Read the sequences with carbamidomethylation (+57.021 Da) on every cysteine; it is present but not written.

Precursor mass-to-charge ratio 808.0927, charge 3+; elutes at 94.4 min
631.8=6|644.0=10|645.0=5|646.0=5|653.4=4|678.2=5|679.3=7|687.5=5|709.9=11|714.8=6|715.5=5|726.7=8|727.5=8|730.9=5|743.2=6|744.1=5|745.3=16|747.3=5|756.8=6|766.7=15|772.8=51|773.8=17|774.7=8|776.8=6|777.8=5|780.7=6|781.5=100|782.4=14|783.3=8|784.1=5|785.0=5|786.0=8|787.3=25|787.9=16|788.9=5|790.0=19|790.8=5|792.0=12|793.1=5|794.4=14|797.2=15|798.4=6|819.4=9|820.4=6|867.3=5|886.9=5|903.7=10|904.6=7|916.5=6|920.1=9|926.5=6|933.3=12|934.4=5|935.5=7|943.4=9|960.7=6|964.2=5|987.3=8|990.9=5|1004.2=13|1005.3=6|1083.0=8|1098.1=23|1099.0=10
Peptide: none found
Measured neutral mass: 2421.256 Da

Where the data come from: The digestion used trypsin. Spectra were acquired by CID fragmentation. Fragment masses are of low resolution, good to about 0.5 m/z.